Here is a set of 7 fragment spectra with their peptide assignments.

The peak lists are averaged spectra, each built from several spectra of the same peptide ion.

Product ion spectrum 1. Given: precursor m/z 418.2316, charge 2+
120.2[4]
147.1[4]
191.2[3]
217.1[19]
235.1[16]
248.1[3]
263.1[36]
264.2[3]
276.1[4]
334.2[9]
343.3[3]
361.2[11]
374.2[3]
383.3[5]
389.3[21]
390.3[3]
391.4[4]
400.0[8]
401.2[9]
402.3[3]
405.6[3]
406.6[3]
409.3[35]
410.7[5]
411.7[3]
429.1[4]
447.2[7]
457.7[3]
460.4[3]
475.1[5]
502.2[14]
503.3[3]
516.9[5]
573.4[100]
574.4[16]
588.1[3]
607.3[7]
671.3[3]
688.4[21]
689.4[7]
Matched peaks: y1+ +K = 147.1 | y2+ +E = 276.1 | y3+ +I = 389.3 | y4+ +I = 502.2 | y5+ +A = 573.4 | y6+ +D = 688.4 | b2+ +FD = 263.1 | b3+ +A = 334.2 | b4+ +I = 447.2 | b6+ +IE = 689.4 | a2+ = 235.1 | precursor-H2O++ = 409.3 | y3+ iso1 = 390.3 | y4+ iso1 = 503.3 | y5+ iso1 = 574.4
Rank 1: FDAIIEK
Estimated probability: 99%
Mods: none; Matched intensity: 70%; From protein: General negative regulator of transcription subunit 1 (not1, P87112); Organism: Schizosaccharomyces pombe

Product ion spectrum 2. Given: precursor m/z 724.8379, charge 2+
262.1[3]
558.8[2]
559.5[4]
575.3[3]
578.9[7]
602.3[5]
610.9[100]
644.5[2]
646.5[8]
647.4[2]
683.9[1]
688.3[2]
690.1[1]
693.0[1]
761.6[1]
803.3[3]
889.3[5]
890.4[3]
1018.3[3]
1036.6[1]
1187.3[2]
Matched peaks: y2+ +SR = 262.1 | y5+ +PTV = 559.5 | y6+ +S = 646.5 | y8+ +QD = 889.3 | y11++ +PSM[+15.9949] = 610.9 | b6+ = 688.3 | b7+ +D = 803.3 | b11+ = 1187.3 | y9-H2O+ = 1018.3 | y6+ iso1 = 647.4
Rank 1: IDPSM[+15.9949]QDSPTVSR
Estimated probability: 99%
Mods: oxidation on M5; Matched intensity: 83%; From protein: Phosphoacetylglucosamine mutase 1 (SPAC13C5.05c, Q09687); Organism: Schizosaccharomyces pombe

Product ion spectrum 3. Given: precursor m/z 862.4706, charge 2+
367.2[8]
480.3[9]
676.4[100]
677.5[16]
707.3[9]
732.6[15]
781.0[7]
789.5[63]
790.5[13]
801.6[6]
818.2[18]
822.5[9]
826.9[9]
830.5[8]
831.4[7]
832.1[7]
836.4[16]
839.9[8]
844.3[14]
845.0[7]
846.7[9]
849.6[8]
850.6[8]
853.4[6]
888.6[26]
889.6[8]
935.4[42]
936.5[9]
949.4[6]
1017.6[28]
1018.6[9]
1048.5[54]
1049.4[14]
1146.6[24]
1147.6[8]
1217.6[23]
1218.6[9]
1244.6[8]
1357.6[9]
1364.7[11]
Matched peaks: y3+ +GYK = 367.2 | y4+ +L = 480.3 | y6+ +PV = 676.4 | y7+ +L = 789.5 | y8+ +V = 888.6 | y9+ +E = 1017.6 | y10+ +E = 1146.6 | y11+ +A = 1217.6 | y12+ +M[+15.9949] = 1364.7 | y13++ +V = 732.6 | b6+ = 707.3 | b7+ +E = 836.4 | b8+ +V = 935.4 | b9+ +L = 1048.5 | b11+ +PV = 1244.6 | b12+ +L = 1357.6 | precursor-H2O++ = 853.4 | y6+ iso1 = 677.5 | y7+ iso1 = 790.5 | y8+ iso1 = 889.6 | b8+ iso1 = 936.5 | y9+ iso1 = 1018.6 | b9+ iso1 = 1049.4 | y10+ iso1 = 1147.6 | y11+ iso1 = 1218.6
Rank 1: IFVM[+15.9949]AEEVLPVLGYK
Estimated probability: 99%
Mods: oxidation on M4; Matched intensity: 80%; From protein: Tyrosine--tRNA ligase, cytoplasmic (tys1, O14055); Organism: Schizosaccharomyces pombe

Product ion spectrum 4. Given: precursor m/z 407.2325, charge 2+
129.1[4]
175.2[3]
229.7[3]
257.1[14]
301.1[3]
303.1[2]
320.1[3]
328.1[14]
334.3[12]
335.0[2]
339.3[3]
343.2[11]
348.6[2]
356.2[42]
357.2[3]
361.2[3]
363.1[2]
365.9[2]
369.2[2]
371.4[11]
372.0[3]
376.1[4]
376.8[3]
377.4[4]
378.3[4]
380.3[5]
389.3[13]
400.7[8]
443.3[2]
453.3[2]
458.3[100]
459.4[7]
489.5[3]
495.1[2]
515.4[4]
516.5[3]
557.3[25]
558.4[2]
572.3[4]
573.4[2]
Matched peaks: y1+ +R = 175.2 | y3+ +SV = 361.2 | y4+ +P = 458.3 | y5+ +V = 557.3 | b2+ +AG = 129.1 | b3+ +Q = 257.1 | b4+ +V = 356.2 | b5+ +P = 453.3 | y6-H2O++ = 334.3 | y3-H2O+ or y6++ = 343.2 | b4+ iso1 = 357.2 | y4+ iso1 = 459.4 | y5+ iso1 = 558.4
Rank 1: AGQVPSVR
Estimated probability: 99%
Mods: none; Matched intensity: 67%; From protein: Uncharacterized RNA-binding protein C365.04c (SPBC365.04c, Q9Y7Y3); Organism: Schizosaccharomyces pombe

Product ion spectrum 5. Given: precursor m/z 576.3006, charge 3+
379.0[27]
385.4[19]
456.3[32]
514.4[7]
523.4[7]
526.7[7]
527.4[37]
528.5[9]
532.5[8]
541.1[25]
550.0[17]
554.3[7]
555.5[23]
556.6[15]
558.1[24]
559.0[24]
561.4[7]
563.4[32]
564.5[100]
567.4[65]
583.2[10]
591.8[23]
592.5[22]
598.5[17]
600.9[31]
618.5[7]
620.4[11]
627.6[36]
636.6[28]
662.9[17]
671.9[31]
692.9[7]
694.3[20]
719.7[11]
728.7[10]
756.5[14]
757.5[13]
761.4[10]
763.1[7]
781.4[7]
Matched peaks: y3+ +IPR = 385.4 | y4+ +A = 456.3 | y5+ +A = 527.4 | y6+ +A = 598.5 | y8+ +GT = 756.5 | y8++ = 379.0 | y15++ = 763.1 | b12++ = 600.9 | b13++ +A = 636.6 | b14++ +A = 671.9 | b15++ +I = 728.7 | b13-H2O++ = 627.6 | b14-H2O++ = 662.9 | y5+ iso1 = 528.5
Rank 1: DSGFVHTLNGTAAAIPR
Estimated probability: 99%
Mods: none; Matched intensity: 38%; From protein: Serine--tRNA ligase, mitochondrial (dia4, Q9UTB2); Organism: Schizosaccharomyces pombe

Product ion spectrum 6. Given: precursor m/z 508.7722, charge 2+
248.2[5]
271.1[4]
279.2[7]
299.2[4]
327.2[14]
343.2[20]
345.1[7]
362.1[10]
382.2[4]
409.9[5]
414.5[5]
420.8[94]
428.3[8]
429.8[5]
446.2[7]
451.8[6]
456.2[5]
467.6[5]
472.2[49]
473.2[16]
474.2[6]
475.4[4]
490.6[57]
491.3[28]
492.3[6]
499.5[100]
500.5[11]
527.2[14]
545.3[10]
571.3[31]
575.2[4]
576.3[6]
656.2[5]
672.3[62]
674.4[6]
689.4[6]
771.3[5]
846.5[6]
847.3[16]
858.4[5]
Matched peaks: y3+ +PAR = 343.2 | y4+ +E = 472.2 | y5+ +V = 571.3 | y6+ +T = 672.3 | y8+ +SV = 858.4 | y8++ = 429.8 | b4+ = 345.1 | b5+ +T = 446.2 | b6+ +V = 545.3 | b7+ +E = 674.4 | y8-H2O++ = 420.8 | b4-H2O+ = 327.2 | b5-H2O+ = 428.3 | b6-H2O+ = 527.2 | precursor-H2O++ = 499.5 | y4+ iso1 = 473.2
Rank 1: ASSVTVEPAR
Estimated probability: 99%
Mods: none; Matched intensity: 67%; From protein: Actin cytoskeleton-regulatory complex protein sla1 (sla1, O13736); Organism: Schizosaccharomyces pombe

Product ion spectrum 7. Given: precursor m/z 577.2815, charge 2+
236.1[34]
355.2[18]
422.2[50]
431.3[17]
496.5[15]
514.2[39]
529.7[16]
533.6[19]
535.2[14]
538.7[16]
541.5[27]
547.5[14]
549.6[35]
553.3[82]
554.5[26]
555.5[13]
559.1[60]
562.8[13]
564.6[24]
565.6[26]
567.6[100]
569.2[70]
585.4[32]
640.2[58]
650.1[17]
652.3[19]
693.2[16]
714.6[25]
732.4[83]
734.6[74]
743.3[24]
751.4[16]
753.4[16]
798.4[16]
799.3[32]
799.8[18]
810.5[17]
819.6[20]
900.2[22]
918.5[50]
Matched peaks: y2+ +GC[+57.0215] = 236.1 | y4+ +SV = 422.2 | y5+ +F = 569.2 | y6+ +A = 640.2 | y8+ +GT = 798.4 | b5+ = 514.2 | b6+ +A = 585.4 | b7+ +F = 732.4 | b9+ +SV = 918.5
Rank 1: EILGTAFSVGC[+57.0215]
Estimated probability: 99%
Mods: carbamidomethylation on C11; Matched intensity: 34%

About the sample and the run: Biological source: Schizosaccharomyces pombe. Fragmentation type: CID. The fragment scans are low resolution (about ±0.5 m/z).